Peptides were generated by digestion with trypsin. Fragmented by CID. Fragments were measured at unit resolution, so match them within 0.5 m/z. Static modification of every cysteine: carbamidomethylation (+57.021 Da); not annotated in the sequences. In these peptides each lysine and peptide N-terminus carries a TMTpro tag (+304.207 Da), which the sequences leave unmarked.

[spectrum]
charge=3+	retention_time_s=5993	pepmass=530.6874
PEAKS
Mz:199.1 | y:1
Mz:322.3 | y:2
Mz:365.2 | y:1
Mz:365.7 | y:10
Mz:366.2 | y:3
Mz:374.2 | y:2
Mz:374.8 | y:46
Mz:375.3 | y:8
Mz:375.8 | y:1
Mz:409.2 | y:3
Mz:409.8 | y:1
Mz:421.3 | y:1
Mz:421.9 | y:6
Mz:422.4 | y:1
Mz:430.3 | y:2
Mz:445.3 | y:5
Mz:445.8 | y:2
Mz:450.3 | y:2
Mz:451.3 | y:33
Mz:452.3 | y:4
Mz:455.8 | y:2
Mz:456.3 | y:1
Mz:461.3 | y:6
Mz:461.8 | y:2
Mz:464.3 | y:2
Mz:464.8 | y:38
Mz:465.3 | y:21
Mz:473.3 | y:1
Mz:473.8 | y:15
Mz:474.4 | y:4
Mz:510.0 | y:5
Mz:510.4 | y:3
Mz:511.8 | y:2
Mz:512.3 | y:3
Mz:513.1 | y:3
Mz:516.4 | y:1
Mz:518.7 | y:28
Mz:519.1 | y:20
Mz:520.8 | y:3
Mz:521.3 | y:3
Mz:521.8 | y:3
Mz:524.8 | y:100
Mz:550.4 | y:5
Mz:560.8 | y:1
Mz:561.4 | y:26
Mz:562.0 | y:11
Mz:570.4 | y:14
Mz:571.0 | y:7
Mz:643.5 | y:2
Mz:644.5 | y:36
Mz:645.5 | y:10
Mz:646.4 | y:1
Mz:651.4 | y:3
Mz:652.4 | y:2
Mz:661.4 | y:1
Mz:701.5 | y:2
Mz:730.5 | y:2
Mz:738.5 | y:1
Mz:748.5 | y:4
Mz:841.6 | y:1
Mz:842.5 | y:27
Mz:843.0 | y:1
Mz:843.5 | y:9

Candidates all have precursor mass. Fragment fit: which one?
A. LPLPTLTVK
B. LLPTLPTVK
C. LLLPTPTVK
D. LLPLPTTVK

Select C (LLLPTPTVK).

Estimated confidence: 0.99
Interpreted peaks: y1+ (451.3), y2+ (550.4), y3+ (651.4), y4+ (748.5), y4++ (374.8), y6++ (473.8), b3+ (644.5), b5+ (842.5), b5++ (421.9), b8++ (570.4), y4-H2O++ (365.7), y6-H2O++ (464.8), b6-H2O++ (461.3), b7-H2O++ (511.8), b8-H2O++ (561.4), parent-H2O+++ (524.8), y1+ iso1 (452.3), b3+ iso1 (645.5), y3+ iso1 (652.4)